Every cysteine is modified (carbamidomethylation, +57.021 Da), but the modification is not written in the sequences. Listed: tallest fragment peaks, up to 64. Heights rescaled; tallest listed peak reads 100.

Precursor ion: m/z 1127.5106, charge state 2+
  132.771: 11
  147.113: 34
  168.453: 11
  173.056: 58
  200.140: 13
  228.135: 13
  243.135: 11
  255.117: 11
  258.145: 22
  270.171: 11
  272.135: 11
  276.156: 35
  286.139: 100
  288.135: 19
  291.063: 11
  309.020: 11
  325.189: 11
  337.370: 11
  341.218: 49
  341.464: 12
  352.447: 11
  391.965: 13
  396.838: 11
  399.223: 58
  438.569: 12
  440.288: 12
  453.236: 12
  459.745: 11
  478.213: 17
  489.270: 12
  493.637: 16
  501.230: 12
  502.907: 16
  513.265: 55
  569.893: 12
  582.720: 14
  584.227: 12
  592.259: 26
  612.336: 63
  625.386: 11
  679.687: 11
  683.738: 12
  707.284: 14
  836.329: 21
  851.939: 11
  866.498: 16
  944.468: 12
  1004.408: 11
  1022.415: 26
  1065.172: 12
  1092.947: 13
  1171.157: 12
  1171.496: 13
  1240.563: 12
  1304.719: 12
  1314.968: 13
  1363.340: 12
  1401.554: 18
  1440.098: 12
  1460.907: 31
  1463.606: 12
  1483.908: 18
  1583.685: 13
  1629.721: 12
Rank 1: [Carbamyl]-ELLNVIQDYTWEDNSDEK [99%]
Modified residues: carbamylation on the N-terminus
Calculated mass: 2253.0073 Da
Protein match: VPS35 endosomal protein-sorting factor-like (VPS35L, Q7Z3J2)
Location: 800-817
Order not fixed by the main ion series: I6-Q7, D8-T10, S15-D16
Marked peaks: 147.113 [y1] | 173.056 [b1] | 200.140 [int. LN-CO] | 228.135 [int. LN] | 258.145 [a2] | 276.156 [y2] | 286.139 [b2] | 288.135 [int. TW] | 341.218 [int. LLN] | 399.223 [b3] | 440.288 [int. LLNV] | 478.213 [y4] | 513.265 [b4] | 592.259 [y5] | 612.336 [b5] | 707.284 [y6] | 836.329 [y7] | 1004.408 [y8-H2O] | 1022.415 [y8] | 1401.554 [y11]

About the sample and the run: The material is from Homo sapiens. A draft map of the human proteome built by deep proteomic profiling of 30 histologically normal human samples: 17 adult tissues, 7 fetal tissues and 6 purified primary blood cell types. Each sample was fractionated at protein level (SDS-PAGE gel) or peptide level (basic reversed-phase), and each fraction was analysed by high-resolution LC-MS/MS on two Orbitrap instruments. Experimental condition: clinical group: histologically normal; time: adult; material: CD4+ T cells; extract: basic reversed-phase peptide fractionation; method: basic reversed-phase fractionation, LTQ Orbitrap Elite; fraction: 07. Peptides were produced with trypsin as the protease. How were the ions fragmented? By HCD.